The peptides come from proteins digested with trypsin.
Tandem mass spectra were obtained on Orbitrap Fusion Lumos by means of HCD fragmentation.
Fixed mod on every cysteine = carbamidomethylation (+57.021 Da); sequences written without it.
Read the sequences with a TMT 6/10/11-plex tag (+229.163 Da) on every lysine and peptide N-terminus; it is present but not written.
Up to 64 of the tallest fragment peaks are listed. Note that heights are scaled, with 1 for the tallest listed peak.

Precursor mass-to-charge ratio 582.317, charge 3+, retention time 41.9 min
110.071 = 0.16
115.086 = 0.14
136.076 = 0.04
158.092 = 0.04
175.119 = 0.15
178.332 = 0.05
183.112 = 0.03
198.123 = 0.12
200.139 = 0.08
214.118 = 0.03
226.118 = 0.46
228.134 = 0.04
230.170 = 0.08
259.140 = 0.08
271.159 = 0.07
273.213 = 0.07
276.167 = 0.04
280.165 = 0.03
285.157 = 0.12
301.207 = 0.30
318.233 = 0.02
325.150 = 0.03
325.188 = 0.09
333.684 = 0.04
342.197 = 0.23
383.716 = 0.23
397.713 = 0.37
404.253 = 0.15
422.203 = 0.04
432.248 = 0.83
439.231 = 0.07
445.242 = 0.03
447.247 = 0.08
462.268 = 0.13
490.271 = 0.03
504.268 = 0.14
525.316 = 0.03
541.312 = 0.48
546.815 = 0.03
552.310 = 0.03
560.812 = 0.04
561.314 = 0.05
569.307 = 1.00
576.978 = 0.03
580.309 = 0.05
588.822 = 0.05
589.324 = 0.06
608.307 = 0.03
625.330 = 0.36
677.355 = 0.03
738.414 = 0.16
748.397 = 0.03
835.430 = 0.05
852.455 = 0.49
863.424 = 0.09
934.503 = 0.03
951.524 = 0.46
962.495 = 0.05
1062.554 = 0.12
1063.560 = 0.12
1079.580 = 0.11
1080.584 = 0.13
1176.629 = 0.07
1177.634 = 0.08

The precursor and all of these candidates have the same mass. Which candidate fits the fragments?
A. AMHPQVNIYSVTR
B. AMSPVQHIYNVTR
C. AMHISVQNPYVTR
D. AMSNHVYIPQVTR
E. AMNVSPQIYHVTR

Candidate A. Count the b and y ions that match: 19 for A, 4 for B, 10 for C, 4 for D and 4 for E.

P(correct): 99%
Fragment annotation:
immonium H	110.071
immonium Y	136.076
y(1)-NH3+	158.092
y(1)+	175.119
internal PQ-CO	198.123
internal QV-CO	200.139
internal VN	214.118
internal PQ	226.118
internal QV	228.134
cleaved tag	230.170
y(2)-NH3+	259.140
a(1)+	273.213
y(2)+	276.167
b(3)++	285.157
b(1)+	301.207
internal PQV	325.188
b(4)++	333.684
b(5)++	397.713
a(2)+	404.253
b(2)+	432.248
internal PQVN	439.231
y(4)-NH3+	445.242
b(6)++	447.247
y(4)+	462.268
b(7)++	504.268
a(3)+	541.312
internal PQVNI	552.310
b(8)++	560.812
b(8)++ isotope	561.314
b(3)+	569.307
y(10)-NH3++	580.309
y(10)++	588.822
y(10)++ isotope	589.324
y(5)-NH3+	608.307
y(5)+	625.330
y(6)+	738.414
y(7)-NH3+	835.430
y(7)+	852.455
y(8)-NH3+	934.503
y(8)+	951.524
y(9)-NH3+	1062.554
y(9)-NH3+ isotope	1063.560
y(9)+	1079.580
y(9)+ isotope	1080.584
y(10)+	1176.629
y(10)+ isotope	1177.634